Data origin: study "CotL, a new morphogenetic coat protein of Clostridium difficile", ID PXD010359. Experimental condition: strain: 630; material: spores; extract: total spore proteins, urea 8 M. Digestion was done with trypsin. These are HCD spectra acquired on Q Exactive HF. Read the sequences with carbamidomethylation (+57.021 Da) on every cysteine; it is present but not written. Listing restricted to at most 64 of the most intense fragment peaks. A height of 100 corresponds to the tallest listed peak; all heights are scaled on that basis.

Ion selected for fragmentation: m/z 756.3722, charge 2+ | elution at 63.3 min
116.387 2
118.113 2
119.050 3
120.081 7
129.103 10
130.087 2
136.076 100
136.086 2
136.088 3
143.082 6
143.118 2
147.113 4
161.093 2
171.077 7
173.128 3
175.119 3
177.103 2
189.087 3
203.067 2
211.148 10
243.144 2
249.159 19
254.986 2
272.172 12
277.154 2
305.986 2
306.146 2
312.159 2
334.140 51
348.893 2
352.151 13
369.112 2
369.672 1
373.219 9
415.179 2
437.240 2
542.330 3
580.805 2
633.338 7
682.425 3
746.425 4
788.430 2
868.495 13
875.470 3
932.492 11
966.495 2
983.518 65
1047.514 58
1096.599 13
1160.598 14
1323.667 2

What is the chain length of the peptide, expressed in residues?
Peptide length = 13 residues.

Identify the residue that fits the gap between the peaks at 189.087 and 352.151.
Gap 163.064: tyrosine (Y), residue mass 163.063.

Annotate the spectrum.
175.119 is y1, 272.172 is y2, 373.219 is y3, 633.338 is y5, 746.425 is y6, 875.470 is y7, 932.492 is y8, 1047.514 is y9, 1160.598 is y10, 580.805 is y10++, 1323.667 is y11, 189.087 is b2, 352.151 is b3, 682.425 is y6-CH4SO, 868.495 is y8-CH4SO, 983.518 is y9-CH4SO, 1096.599 is y10-CH4SO, 171.077 is b2-H2O, 334.140 is b3-H2O, 161.093 is a2, 249.159 is internal-YI-CO, 277.154 is internal-YI, 136.076 is imm Y

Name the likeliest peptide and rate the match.
STYIDGELM[Oxidation]ITPR
Estimated confidence: 0.99

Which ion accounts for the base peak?
The ion imm Y gives the peak at m/z 136.076; it corresponds to the immonium ion of tyrosine.

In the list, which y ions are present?
y1, y2, y3, y5, y6, y7, y8, y9, y10 and y11.

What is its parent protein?
Cobalt-precorrin-3B C(17)-methyltransferase (Cobalt-precorrin-3 methyltransferase) (Cobalt-precorrin-3 methylase) (cbiH, A0AAX3H1J4), residues 225 to 237.